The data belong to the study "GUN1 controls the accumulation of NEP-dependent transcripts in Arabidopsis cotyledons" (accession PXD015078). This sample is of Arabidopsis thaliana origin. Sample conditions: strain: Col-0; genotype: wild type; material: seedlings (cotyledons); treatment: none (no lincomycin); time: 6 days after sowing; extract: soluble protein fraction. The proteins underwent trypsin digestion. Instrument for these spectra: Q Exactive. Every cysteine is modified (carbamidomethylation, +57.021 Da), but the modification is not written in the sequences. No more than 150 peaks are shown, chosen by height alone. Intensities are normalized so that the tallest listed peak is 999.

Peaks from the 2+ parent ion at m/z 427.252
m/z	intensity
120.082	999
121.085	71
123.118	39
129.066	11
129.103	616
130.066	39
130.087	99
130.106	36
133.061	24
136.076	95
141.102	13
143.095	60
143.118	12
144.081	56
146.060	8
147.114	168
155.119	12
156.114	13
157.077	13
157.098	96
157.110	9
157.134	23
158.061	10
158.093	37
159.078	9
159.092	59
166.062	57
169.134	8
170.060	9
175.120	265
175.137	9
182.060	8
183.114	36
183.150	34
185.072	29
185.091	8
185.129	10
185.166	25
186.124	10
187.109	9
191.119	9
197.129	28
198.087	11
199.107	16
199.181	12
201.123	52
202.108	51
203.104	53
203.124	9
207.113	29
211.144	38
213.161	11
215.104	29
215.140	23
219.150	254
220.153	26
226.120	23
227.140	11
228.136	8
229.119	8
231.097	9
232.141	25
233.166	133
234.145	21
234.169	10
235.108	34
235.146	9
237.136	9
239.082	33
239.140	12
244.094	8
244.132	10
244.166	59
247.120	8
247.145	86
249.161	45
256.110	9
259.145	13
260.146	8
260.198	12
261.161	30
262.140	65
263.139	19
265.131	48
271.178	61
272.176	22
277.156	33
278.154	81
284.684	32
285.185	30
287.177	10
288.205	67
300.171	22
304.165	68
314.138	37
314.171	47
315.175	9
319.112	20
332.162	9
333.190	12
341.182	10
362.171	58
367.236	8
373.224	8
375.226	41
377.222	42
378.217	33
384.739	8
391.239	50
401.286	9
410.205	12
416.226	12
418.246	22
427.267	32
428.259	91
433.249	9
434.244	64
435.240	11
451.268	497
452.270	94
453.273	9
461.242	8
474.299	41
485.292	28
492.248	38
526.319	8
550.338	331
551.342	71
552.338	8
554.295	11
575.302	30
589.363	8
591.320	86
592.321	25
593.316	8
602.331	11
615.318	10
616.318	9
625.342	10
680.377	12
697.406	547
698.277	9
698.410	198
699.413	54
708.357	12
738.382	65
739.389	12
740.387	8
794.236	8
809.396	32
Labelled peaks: Imm-F 120.08; Imm-F iso1 121.09; a(2) 129.10; a(2) iso1 130.11; Imm-Y 136.08; b(2) 157.10; y(1)-H2O 157.11; y(1)-NH3 158.09; y(1) 175.12; internal-VF-CO 219.15; internal-VF-CO iso1 220.15; internal-VY-CO 235.15; internal-VF 247.15; internal-YL-CO 249.16; internal-VY 263.14; y(2)-NH3 271.18; internal-YL 277.16; y(2) 288.21; b(3) 304.17; p-H2O^2+ 418.25; y(3)-NH3 434.24; y(3) 451.27; y(3) iso1 452.27; y(3) iso2 453.27; y(4) 550.34; y(4) iso1 551.34; y(5)-NH3 680.38; y(5) 697.41; y(5) iso1 698.41; y(5) iso2 699.41
Putative peptide: GVFVYLR (98%)
Modifications: none; Molecular formula: C42H64N10O9; Theoretical neutral mass: 852.4858 Da; Explained intensity: 60%; Backbone bonds with an ion: 5 of 6; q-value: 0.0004; Measured neutral mass: 852.489 Da; Stretches of unproven order: G1-V2